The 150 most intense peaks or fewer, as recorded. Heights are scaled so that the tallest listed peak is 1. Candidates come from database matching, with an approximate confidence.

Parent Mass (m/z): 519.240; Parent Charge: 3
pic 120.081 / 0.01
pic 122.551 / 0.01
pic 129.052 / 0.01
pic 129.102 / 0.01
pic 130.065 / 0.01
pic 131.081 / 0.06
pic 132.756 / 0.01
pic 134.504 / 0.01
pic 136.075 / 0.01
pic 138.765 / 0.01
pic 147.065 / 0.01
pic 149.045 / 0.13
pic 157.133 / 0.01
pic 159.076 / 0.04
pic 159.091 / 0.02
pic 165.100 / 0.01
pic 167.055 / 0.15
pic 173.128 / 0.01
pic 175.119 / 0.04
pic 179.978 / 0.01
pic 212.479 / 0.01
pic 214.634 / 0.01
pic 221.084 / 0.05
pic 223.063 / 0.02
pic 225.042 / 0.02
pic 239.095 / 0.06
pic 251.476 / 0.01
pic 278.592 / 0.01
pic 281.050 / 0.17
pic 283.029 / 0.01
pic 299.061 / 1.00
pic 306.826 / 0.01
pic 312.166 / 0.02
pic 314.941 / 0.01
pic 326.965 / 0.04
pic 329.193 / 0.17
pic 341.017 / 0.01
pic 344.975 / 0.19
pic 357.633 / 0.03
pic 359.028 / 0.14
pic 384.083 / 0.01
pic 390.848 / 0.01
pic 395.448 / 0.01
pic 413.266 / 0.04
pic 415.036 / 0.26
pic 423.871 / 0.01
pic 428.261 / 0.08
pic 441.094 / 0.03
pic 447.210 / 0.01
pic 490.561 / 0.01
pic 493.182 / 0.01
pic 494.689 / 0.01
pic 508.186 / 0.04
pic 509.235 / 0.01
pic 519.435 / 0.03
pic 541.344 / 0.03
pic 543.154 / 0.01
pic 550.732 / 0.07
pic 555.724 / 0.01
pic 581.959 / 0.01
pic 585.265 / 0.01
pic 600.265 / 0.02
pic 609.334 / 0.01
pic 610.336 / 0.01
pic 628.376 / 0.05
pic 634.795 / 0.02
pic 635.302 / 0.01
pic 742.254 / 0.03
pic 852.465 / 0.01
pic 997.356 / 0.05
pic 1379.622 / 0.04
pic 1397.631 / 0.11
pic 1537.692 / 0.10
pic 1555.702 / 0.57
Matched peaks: y_1+ +R 175.119 | y_3+ +PG 329.193 | y_3++ 165.100 | y_4+ +V 428.261 | y_4++ 214.634 | y_5+ +I 541.344 | y_6+ +S 628.376 | y_10++ 585.265 | y_11++ +V 634.795 | y_12+ +E 1397.631 | b_2+ +SA 159.076 | b_7+ 742.254 | y_3-NH3+ 312.166 | y_12-H2O+ 1379.622 | b_9-H2O+ 997.356 | a_2+ 131.081 | precursor+ 1555.702 | W immonium 159.091 | y_11++ isotope 635.302
Candidate peptides: {"SAEVSTEWSIVPGR + a calcium ion in place of two protons (+37.947 Da) (site open)": "strong, 90%"}

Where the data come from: Sampled organism(s): Arabidopsis thaliana. Conditions of this sample: strain: Col-0; extract: anti-YFP co-immunoprecipitate. Protein cleavage by trypsin. Mass spectrometer used: Q Exactive. Processing: isotope clusters collapsed and converted to charge 1; other peaks left as measured.